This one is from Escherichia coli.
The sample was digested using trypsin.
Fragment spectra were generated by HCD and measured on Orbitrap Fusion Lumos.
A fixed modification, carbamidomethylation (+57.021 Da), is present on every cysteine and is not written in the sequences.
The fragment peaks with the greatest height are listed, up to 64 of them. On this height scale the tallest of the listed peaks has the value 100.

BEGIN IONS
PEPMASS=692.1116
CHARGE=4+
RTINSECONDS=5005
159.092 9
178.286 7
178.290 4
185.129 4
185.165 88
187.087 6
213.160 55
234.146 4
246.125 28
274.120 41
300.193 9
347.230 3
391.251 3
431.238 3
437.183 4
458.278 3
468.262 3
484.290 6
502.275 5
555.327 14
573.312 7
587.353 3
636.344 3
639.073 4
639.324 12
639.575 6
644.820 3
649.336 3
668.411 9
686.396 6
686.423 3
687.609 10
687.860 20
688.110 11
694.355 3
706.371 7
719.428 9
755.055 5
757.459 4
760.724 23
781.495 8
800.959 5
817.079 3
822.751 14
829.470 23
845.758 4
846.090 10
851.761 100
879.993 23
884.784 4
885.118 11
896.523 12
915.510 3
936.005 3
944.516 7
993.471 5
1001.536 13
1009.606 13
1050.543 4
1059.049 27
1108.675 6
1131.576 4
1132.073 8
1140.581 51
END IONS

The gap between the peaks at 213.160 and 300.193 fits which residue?
The match is serine (S): gap 87.033, residue mass 87.032.

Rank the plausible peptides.
- LVSWYDNETGYSNKVLDLIAHISK: confident, 99%

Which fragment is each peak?
159.092 (imm. W), 185.129 (IA internal), 185.165 (a2), 213.160 (b2), 234.146 (y2), 246.125 (SW-28 internal), 274.120 (SW internal), 300.193 (b3), 347.230 (y3), 391.251 (y7(2+)), 437.183 (SWY internal), 468.262 (b4-18), 484.290 (y4), 555.327 (y5), 639.073 (y22(4+)), 639.324 (y22(4+) iso1), 639.575 (y22(4+) iso2), 649.336 (b5), 668.411 (y6), 687.609 (p-18(4+)), 687.860 (p-17(4+)), 688.110 (p-17(4+) iso1), 706.371 (y19(3+)), 719.428 (y13(2+)), 760.724 (y20(3+)), 781.495 (y7), 800.959 (y14(2+)), 822.751 (y21(3+)), 829.470 (y15(2+)), 851.761 (y22(3+)), 879.993 (y16(2+)), 884.784 (y23(3+)), 885.118 (y23(3+) iso1), 896.523 (y8), 936.005 (y17-17(2+)), 944.516 (y17(2+)), 1001.536 (y18(2+)), 1009.606 (y9), 1050.543 (y19-17(2+)), 1059.049 (y19(2+)), 1108.675 (y10), 1131.576 (y20-18(2+)), 1132.073 (y20-17(2+)), 1140.581 (y20(2+))